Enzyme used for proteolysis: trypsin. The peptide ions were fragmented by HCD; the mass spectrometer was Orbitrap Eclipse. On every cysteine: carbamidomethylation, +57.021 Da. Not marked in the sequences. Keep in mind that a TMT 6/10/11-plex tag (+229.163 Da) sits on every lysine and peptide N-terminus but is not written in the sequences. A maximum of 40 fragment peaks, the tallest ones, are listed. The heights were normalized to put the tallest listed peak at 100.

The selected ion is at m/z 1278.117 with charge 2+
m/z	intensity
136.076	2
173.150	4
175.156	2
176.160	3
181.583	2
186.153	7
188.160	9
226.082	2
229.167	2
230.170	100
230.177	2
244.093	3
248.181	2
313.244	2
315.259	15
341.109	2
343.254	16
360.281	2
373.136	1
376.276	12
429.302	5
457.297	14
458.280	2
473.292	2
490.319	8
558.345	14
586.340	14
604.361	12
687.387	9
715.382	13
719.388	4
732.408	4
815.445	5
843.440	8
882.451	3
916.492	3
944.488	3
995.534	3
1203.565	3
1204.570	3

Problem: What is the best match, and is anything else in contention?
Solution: LNEEQTSGDQNDLYDNNK, probability 99%

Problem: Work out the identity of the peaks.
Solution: 136.076 imm(Y); 226.082 internal NE-H2O; 230.170 intact tag; 244.093 internal NE; 315.259 a1; 343.254 b1; 373.136 internal NEE; 376.276 y1; 429.302 a2; 457.297 b2; 473.292 y2-NH3; 490.319 y2; 558.345 a3; 586.340 b3; 604.361 y3; 687.387 a4; 715.382 b4; 719.388 y4; 815.445 a5; 843.440 b5; 882.451 y5; 916.492 a6; 944.488 b6; 995.534 y6; 1203.565 b9; 1204.570 b9 isotope

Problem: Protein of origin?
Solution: Protein kinase domain-containing protein (PF3D7_1321100, C0H5C8), residues 1009 to 1026.

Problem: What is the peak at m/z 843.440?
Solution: Identity of m/z 843.440: b5 - the first 5 residues (LNEEQ), charge 1+.

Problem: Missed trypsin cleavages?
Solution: No.

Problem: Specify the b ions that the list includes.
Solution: b1, b2, b3, b4, b5, b6 and b9.